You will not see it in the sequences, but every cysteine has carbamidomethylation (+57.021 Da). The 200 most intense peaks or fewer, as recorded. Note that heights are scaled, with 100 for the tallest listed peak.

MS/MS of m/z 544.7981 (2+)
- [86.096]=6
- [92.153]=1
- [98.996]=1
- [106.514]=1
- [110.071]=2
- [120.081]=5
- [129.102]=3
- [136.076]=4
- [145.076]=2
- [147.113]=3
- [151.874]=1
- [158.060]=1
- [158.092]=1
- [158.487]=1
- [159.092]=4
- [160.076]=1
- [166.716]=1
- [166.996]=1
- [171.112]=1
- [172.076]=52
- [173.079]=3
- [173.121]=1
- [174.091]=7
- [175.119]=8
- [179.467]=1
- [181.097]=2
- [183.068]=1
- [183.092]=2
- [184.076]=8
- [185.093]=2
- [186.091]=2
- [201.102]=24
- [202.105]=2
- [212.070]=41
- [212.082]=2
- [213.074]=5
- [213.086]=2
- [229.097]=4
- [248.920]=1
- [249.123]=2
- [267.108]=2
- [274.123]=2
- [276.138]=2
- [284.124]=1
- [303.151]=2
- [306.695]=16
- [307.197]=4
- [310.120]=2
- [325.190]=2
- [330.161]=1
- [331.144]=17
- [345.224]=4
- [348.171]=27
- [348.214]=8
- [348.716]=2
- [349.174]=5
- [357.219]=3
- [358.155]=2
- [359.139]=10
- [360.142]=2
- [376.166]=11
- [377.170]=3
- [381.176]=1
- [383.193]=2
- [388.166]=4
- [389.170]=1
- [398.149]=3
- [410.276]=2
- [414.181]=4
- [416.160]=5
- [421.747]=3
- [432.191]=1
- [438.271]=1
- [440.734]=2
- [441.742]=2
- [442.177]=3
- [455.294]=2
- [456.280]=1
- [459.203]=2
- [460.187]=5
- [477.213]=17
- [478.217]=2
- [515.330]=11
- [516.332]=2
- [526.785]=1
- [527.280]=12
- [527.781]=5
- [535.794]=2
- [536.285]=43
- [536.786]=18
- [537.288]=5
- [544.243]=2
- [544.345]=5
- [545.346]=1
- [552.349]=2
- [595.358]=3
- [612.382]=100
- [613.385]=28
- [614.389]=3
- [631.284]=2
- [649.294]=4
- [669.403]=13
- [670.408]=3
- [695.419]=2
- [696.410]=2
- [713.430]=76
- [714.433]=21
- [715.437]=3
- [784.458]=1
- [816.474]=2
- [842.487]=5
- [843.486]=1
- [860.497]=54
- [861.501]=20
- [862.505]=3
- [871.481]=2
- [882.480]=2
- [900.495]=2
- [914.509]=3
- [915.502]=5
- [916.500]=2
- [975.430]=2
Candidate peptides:
- (+42.01)-WFTPGLGLR | long shot
Precursor neutral mass: 1087.582 Da
Ions assigned: 612.382 y(6)+ | 713.430 y(7)+ | 860.497 y(8)+ | 536.285 precursor-NH3++ | 613.385 y(6)+ isotope | 348.171 a(2)+ | 201.102 a(1)+ | 714.433 y(7)+ isotope | 861.501 y(8)+ isotope | 536.786 precursor-NH3++ isotope | 477.213 b(3)+ | 306.695 y(6)++ | 376.166 b(2)+ | 515.330 y(5)+ | 348.214 y(7)-H2O++ | 175.119 y(1)+ | 86.096 immonium L/I | 120.081 immonium F | 842.487 y(8)-H2O+ | 537.288 precursor-NH3++ 2nd isotope | 349.174 a(2)+ isotope | 307.197 y(6)++ isotope | 159.092 immonium W | 345.224 y(3)+ | 229.097 b(1)+ | 862.505 y(8)+ 2nd isotope | 715.437 y(7)+ 2nd isotope | 357.219 y(7)++ | 595.358 y(6)-NH3+ | 421.747 y(8)-H2O++ | 377.170 b(2)+ isotope | 614.389 y(6)+ 2nd isotope | 695.419 y(7)-H2O+ | 535.794 precursor-H2O++ | 478.217 b(3)+ isotope | 516.332 y(5)+ isotope | 631.284 b(5)+ | 459.203 b(3)-H2O+ | 202.105 a(1)+ isotope | 696.410 y(7)-NH3+ | 325.190 internal PGLG | 348.716 y(7)-H2O++ isotope | 358.155 b(2)-H2O+ | 249.123 internal FT | 843.486 y(8)-H2O+ isotope | 438.271 internal PGLGL | 158.092 y(1)-NH3+ | 171.112 internal GL

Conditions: The biological material was derived from Prevotella intermedia ATCC 25611 = DSM 20706. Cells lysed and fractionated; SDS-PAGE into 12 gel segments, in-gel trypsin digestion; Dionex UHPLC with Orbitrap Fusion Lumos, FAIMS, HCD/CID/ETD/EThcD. Experimental condition: strain: ATCC 25611. Digestion protease: trypsin. Spectra from Orbitrap Fusion Lumos.